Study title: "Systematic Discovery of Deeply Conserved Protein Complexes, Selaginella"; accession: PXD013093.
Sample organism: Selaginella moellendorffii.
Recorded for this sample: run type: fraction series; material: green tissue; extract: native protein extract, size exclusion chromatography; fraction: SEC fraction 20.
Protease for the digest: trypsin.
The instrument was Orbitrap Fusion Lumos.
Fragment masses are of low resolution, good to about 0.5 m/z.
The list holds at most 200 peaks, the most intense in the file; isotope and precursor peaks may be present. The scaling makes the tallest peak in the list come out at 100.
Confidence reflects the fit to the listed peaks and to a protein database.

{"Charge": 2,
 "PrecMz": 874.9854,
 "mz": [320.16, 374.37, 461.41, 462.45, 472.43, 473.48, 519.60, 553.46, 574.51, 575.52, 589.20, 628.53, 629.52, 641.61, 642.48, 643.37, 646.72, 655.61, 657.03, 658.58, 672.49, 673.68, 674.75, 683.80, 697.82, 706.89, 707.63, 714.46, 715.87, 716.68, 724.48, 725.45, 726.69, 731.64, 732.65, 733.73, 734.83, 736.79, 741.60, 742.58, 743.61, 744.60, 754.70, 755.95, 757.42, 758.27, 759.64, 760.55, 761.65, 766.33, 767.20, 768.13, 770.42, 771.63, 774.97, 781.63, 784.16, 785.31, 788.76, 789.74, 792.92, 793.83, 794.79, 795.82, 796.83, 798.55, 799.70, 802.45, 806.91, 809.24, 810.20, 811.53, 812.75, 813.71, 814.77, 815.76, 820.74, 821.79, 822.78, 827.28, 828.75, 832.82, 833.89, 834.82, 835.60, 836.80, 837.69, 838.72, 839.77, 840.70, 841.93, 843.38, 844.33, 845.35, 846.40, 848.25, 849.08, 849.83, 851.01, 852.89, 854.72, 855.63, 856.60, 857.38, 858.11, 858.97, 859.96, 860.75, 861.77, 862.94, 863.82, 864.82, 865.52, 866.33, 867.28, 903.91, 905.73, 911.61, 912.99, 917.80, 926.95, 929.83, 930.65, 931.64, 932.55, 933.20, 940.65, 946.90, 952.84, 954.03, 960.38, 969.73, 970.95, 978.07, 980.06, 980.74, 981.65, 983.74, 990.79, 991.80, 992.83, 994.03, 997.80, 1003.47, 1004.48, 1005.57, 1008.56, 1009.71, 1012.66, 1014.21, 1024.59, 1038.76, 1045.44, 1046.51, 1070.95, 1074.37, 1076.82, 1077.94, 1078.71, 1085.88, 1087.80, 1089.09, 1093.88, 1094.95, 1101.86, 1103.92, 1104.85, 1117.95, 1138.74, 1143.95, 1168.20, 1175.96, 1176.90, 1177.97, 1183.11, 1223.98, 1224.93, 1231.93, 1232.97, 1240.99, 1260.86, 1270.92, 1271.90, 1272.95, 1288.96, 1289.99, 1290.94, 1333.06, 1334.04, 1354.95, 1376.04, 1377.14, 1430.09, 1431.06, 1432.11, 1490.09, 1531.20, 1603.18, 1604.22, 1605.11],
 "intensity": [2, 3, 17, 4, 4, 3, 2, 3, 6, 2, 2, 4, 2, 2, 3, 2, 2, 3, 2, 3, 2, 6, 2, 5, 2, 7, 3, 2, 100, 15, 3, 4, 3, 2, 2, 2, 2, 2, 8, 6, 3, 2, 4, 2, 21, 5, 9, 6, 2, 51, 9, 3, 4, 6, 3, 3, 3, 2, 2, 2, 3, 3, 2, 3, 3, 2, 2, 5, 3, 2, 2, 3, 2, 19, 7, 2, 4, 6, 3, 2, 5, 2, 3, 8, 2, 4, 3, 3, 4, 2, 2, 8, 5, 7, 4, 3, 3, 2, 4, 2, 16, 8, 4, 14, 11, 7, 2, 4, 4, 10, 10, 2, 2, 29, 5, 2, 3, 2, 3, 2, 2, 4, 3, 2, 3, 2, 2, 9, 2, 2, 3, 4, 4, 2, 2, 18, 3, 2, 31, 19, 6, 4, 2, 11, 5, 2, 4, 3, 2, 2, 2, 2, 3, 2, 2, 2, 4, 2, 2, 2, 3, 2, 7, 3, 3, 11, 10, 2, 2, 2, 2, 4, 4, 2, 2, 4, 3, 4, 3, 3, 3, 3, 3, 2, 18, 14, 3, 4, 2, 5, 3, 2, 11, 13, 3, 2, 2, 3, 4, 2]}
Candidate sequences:
#1 AFTPTQILGM(+15.99)VLSNLK - 99%
PTMs: oxidation on M10
Calculated monoisotopic mass: 1747.9542 Da
Precursor mass error: +1.1 ppm
Matched intensity: 42%
Bonds covered: 13 of 15
Observed mass: 1747.956 Da
Residues whose order the peaks leave open: A1-F2, L8-G9
Fragment assignments:
mz,ion
374.37,y3 +NLK
461.41,y4 +S
574.51,y5 +L
673.68,y6 +V
820.74,y7 +M(+15.99)
990.79,y9 +LG
1103.92,y10 +I
1231.93,y11 +Q
1333.06,y12 +T
1430.09,y13 +P
715.87,y13^2
766.33,y14^2 +T
759.64,b7
929.83,b9 +LG
1076.82,b10 +M(+15.99)
1175.96,b11 +V
1288.96,b12 +L
1376.04,b13 +S
1490.09,b14 +N
1603.18,b15 +L
757.42,y14-H2O^2
628.53,b6-H2O
741.60,b7-H2O
854.72,b8-H2O
1270.92,b12-H2O
1271.90,b12-NH3
731.64,a7
866.33,parent-H2O^2
462.45,y4 M+1
575.52,y5 M+1
674.75,y6 M+1
991.80,y9 M+1
1077.94,b10 M+1
1176.90,b11 M+1
1232.97,y11 M+1
1272.95,b12-NH3 M+1
1289.99,b12 M+1
1334.04,y12 M+1
1377.14,b13 M+1